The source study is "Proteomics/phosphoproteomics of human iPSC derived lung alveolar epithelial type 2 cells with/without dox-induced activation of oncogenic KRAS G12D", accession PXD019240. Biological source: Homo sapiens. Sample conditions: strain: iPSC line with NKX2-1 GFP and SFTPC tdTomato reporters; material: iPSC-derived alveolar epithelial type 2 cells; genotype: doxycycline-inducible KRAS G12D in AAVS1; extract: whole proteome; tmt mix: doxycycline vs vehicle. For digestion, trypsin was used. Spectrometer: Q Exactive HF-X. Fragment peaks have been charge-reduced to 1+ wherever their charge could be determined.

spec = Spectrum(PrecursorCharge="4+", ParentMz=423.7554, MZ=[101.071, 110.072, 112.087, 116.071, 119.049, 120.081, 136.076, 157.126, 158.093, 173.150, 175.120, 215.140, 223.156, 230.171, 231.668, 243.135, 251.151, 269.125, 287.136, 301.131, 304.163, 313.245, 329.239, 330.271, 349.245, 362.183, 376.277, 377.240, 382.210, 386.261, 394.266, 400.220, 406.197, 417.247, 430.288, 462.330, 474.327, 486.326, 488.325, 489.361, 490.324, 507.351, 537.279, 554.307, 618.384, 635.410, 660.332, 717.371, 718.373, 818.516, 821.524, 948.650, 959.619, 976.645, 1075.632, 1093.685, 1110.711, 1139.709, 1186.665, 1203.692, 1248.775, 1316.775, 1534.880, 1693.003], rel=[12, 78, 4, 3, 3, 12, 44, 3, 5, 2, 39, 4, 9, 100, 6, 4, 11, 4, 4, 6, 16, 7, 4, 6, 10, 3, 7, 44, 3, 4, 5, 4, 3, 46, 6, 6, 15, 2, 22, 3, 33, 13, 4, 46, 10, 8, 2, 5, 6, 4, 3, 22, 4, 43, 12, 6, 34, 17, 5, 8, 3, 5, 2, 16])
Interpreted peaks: 175.12 [y1 +R]; 304.16 [y2 +E]; 417.25 [y3 +L]; 554.31 [y4 +H]; 717.37 [y5 +Y]; 377.24 [b1 +(+229.16)-F]; 490.32 [b2 +I]; 618.38 [b3 +Q]; 488.33 [b4²⁺ +K(+229.16)]; 158.09 [y1-NH3]; 287.14 [y2-NH3]; 400.22 [y3-NH3]; 537.28 [y4-NH3]; 349.25 [a1]; 462.33 [a2]; 215.14 [internal LE-CO]; 223.16 [internal HL-CO]; 243.14 [internal LE]; 251.15 [internal HL]; 301.13 [internal YH]; 486.33 [internal QK(+229.16)]; 101.07 [Q immonium]; 110.07 [H immonium]; 112.09 [R-NH3 immonium]; 120.08 [F immonium]; 136.08 [Y immonium]; 230.17 [tag ion]
Candidate: (+229.16)-FIQK(+229.16)YHLER
Reliability: 0.99
Modified residues: a TMT 6/10/11-plex tag on the N-terminus and a TMT 6/10/11-plex tag on K4; Observed mass: 1690.992 Da; Stretches of unproven order: none